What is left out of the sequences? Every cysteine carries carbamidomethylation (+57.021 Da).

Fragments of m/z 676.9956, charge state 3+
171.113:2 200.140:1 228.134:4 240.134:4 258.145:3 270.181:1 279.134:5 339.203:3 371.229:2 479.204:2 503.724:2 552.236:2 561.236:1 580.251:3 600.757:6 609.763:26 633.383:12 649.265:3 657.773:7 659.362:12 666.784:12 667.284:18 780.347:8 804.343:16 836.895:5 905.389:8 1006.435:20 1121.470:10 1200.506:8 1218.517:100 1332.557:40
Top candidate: VASVININPN(+0.98)TTHSTGSCR
Assignment confidence: 99%
Lower-ranked matches: none
PTMs: deamidation on N10 | Elemental formula: C82H137N27O31S | Calculated monoisotopic mass: 2027.9695 Da | Error: -2.2 ppm | Cleavages seen: 13 of 18 | Observed mass: 2027.965 Da
What each peak is: 171.11 is b_2 | 200.14 is int IN-CO | 228.13 is int IN | 240.13 is b_3-H2O | 258.15 is b_3 | 339.20 is b_4-H2O | 371.23 is int ASVI | 479.20 is y_4 | 503.72 is y_9^2 | 552.24 is y_10-H2O^2 | 561.24 is y_10^2 | 580.25 is y_5 | 600.76 is y_11-H2O^2 | 609.76 is y_11^2 | 657.77 is y_12-H2O^2 | 666.78 is y_12^2 | 667.28 is y_6 | 780.35 is y_14^2 | 804.34 is y_7 | 836.90 is y_15^2 | 905.39 is y_8 | 1006.44 is y_9 | 1121.47 is y_10 | 1200.51 is y_11-H2O | 1218.52 is y_11 | 1332.56 is y_12

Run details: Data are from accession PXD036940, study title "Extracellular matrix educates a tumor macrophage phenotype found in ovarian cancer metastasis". Source organism: Homo sapiens. The peptides come from proteins digested with trypsin. MS instrument: Q Exactive.